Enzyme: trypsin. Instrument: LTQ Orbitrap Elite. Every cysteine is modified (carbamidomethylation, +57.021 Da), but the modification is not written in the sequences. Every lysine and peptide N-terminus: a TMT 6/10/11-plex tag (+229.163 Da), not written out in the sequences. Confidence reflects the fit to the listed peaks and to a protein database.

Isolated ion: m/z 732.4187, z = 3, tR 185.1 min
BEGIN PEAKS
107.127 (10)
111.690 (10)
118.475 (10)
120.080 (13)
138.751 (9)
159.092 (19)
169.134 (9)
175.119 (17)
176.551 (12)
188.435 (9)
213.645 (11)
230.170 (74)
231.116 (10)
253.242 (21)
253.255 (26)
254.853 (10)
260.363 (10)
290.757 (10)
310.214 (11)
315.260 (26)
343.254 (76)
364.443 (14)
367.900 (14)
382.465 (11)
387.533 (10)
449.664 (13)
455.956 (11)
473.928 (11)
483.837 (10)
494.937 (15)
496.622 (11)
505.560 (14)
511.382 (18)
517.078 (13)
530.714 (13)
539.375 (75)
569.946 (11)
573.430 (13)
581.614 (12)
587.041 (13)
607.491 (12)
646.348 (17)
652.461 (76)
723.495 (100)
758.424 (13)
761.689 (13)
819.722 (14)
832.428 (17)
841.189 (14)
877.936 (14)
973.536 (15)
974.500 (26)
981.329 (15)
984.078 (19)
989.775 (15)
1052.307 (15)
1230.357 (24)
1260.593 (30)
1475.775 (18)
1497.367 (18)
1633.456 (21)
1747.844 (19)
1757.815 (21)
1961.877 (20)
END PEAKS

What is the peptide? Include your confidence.
IPVIALVGNDAAWTQIER [confident]

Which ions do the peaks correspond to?
175.119 is y1, 646.348 is y5, 832.428 is y6, 974.500 is y8, 1260.593 is y11, 343.254 is b1, 539.375 is b3, 652.461 is b4, 723.495 is b5, 315.260 is a1, 511.382 is a3, 310.214 is int(PVI), 159.092 is imm. W, 230.170 is whole tag

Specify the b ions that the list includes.
b1, b3, b4 and b5.

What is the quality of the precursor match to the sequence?
The m/z should be 732.4177 in theory, so the error is +1.4 ppm.

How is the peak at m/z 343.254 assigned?
m/z 343.254 is labelled b1, which refers to the first residue (I), charge 1+.

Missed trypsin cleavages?
No missed sites.